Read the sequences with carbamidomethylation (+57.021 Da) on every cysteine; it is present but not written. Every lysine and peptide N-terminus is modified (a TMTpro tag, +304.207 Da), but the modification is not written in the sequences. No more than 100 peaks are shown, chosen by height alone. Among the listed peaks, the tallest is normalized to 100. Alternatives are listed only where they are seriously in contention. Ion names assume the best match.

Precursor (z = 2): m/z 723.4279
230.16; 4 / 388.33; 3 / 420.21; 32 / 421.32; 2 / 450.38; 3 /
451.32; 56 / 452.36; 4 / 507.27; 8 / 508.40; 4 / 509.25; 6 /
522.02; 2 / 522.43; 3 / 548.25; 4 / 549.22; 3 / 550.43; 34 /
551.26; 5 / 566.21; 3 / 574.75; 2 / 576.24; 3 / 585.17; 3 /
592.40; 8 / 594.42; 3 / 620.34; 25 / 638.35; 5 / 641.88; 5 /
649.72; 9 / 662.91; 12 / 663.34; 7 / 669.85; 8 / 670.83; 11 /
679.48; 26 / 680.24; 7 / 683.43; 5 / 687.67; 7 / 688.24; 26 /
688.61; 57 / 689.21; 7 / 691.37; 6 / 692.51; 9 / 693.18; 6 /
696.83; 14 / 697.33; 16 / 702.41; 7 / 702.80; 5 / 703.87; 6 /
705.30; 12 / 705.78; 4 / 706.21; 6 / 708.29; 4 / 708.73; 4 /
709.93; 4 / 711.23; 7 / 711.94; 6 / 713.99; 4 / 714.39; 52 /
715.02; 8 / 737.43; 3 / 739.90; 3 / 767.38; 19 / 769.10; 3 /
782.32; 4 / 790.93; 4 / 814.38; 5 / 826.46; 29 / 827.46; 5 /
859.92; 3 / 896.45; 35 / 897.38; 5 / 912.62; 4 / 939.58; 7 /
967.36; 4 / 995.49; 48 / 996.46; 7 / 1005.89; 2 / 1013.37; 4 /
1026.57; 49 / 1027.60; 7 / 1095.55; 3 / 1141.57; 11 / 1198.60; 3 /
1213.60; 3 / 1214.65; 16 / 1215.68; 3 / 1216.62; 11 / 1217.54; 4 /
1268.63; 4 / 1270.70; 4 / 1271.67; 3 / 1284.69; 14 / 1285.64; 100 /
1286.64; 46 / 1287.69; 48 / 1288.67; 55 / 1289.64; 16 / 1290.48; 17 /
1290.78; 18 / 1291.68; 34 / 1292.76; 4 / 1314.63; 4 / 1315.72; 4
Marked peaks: y1 at 451.32, y2 at 550.43, y3 at 679.48, y4 at 826.46, y5 at 939.58, y6 at 1026.57, b1 at 420.21, b2 at 507.27, b3 at 620.34, b4 at 767.38, b5 at 896.45, b6 at 995.49, a3 at 592.40, precursor-H2O²⁺ at 714.39, b1 M+1 at 421.32, y1 M+1 at 452.36, y2 M+1 at 551.26, y4 M+1 at 827.46, b5 M+1 at 897.38, b6 M+1 at 996.46, y6 M+1 at 1027.60
Candidates, best first:
- DSLFEVK, probability 0.99
Monoisotopic mass: 1444.8423 Da | Precursor mass error: -0.7 ppm | Matched intensity: 37% | Protein's organism: Streptomyces formicae | Precursor neutral mass: 1444.841 Da | Stretches of unproven order: none

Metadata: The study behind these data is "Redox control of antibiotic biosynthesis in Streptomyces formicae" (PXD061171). Species sampled: Streptomyces formicae. The protein sample was treated with trypsin for digestion. Spectra were acquired by CID fragmentation; the instrument was Orbitrap Eclipse. The fragment scans are low resolution (about ±0.5 m/z).